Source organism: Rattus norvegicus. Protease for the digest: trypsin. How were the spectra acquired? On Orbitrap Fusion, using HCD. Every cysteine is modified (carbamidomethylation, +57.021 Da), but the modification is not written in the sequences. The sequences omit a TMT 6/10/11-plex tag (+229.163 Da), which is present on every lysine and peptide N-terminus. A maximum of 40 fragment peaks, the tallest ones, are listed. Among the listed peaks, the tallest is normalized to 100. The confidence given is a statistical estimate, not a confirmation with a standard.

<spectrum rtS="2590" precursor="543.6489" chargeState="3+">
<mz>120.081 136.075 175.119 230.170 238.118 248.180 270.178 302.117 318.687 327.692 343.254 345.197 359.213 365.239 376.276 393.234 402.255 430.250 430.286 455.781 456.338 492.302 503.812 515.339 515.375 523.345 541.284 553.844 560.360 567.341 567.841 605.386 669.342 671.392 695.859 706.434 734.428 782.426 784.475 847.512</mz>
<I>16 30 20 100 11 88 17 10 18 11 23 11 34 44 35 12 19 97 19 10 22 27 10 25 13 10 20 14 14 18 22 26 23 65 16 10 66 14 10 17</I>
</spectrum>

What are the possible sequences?
1. YVLELLQTHQR	99%

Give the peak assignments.
ion	m/z
cleaved tag	230.170
b4	734.428
a1	365.239
imm(Y)	136.075
b2	492.302
b3	605.386
y5	669.342
y4	541.284
y1	175.119
b5	847.512
y6	782.426
b1	393.234
a4	706.434